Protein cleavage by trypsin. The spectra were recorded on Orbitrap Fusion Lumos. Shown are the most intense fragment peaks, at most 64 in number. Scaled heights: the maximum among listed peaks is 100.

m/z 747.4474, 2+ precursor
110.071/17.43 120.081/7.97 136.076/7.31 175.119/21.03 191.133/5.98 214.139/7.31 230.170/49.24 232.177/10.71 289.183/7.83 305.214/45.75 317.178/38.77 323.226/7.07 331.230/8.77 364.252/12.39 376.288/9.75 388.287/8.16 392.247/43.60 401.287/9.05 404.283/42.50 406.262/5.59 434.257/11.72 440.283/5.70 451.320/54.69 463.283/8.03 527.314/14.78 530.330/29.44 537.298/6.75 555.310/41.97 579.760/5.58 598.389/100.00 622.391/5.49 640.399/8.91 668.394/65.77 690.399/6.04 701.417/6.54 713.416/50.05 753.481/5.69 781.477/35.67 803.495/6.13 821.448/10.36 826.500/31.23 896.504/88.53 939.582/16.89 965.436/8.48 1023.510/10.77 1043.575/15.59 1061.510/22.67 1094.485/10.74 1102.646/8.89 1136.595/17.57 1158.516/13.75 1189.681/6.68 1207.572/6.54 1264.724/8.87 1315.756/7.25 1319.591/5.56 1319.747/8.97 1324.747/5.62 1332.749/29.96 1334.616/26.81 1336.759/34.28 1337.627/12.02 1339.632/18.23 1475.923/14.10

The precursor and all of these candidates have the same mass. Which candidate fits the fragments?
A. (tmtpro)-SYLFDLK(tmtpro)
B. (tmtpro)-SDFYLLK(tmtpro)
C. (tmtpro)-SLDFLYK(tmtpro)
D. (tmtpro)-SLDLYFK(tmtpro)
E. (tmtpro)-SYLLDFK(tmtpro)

Choice E ((tmtpro)-SYLLDFK(tmtpro)).

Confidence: 99%
Assignments:
mz,ion
120.081,imm F
136.076,imm Y
305.214,tag ion
364.252,a1
392.247,b1
451.320,y1
527.314,a2
537.298,b2-H2O
555.310,b2
598.389,y2
640.399,a3
668.394,b3
713.416,y3
753.481,a4
781.477,b4
826.500,y4
896.504,b5
939.582,y5
1043.575,b6
1102.646,y6